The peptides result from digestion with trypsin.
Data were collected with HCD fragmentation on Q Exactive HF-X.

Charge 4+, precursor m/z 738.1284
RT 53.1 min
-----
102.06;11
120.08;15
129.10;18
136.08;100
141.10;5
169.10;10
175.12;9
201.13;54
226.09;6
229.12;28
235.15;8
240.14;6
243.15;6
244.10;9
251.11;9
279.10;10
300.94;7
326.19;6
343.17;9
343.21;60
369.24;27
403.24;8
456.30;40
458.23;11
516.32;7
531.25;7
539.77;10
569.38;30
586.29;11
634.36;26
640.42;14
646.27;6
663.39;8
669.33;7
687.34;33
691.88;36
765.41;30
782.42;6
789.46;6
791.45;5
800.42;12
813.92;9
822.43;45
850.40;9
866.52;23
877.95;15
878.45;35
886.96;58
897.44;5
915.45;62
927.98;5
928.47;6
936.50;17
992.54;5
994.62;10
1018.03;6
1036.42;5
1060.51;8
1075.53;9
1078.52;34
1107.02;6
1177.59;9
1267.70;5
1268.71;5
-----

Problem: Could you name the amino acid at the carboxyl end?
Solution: Residue: arginine (R).

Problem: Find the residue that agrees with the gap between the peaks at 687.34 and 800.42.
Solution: Observed 113.08, residue mass 113.08, matched to leucine or isoleucine (L/I).

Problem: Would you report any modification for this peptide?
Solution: None to report.

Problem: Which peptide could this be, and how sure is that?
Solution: DINKDTIDYVENFDGSEKEPAILPAR [99%]

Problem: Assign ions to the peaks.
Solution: imm E = 102.06, imm F = 120.08, imm Y = 136.08, int PA-CO = 141.10, int PA = 169.10, y1+ = 175.12, a2+ = 201.13, int EN-H2O = 226.09, b2+ = 229.12, int NK = 243.15, int EN = 244.10, int DY-CO = 251.11, int DY = 279.10, y3-NH3+ = 326.19, b3+ = 343.17, y3+ = 343.21, y7++ = 369.24, y4+ = 456.30, b8++ = 458.23, b9-NH3++ = 531.25, b9++ = 539.77, y5+ = 569.38, b5+ = 586.29, y12++ = 634.36, y6+ = 640.42, b6-H2O+ = 669.33, b6+ = 687.34, y13++ = 691.88, y14++ = 765.41, b7-H2O+ = 782.42, b7+ = 800.42, y15-NH3++ = 813.92, y15++ = 822.43, y8+ = 866.52, y16-H2O++ = 877.95, y16-NH3++ = 878.45, y16++ = 886.96, b8-H2O+ = 897.44, b8+ = 915.45, y17-NH3++ = 927.98, y17-NH3++ iso1 = 928.47, y17++ = 936.50, y9+ = 994.62, y18++ = 1018.03, b9-H2O+ = 1060.51, y19++ = 1075.53, b9+ = 1078.52, b19++ = 1107.02, b10+ = 1177.59
Likely interfering peptide: LGEHNIDVLEGNEQFINAAK/3 at m/z 737.72, with y4+ = 403.24, y5+ = 516.32, y6+ = 663.39, y7+ = 791.45